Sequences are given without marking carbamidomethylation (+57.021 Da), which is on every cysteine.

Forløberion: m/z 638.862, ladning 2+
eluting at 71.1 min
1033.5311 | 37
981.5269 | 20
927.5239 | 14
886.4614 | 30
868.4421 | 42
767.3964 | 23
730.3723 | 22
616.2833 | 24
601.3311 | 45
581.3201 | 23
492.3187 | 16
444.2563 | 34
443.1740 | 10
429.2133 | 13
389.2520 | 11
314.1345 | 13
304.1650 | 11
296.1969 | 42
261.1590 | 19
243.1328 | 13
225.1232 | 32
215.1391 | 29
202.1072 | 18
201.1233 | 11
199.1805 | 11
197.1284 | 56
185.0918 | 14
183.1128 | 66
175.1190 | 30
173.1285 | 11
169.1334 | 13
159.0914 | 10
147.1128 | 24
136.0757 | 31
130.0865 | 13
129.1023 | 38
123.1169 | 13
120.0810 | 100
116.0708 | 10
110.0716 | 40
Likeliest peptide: [Delta:H(2)C(2)]-VGIITWHPTAR
Match probability: 80%
Observed mass: 1275.709 Da
Marked peaks:
y1 +R: 175.1190
y4 +PTA: 444.2563
y5 +H: 581.3201
y6 +W: 767.3964
y7 +T: 868.4421
y8 +I: 981.5269
b2 +[Delta:H(2)C(2)]-VG: 183.1128
b3 +I: 296.1969
b5-H2O: 492.3187
imm H: 110.0716
imm W: 159.0914

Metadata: Species: Mus musculus. Jejunum enterocyte lysates (Triton X-100/NP40); lactose-agarose pull-down with on-bead trypsin/LysC digestion, or Gal3-His Ni-NTA pull-down, SDS-PAGE band, in-gel digestion, StageTip desalting; nanoLC-MS/MS on Q Exactive HF-X or Orbitrap Fusion. Peptides were generated by digestion with trypsin. Fragmentation mode: HCD.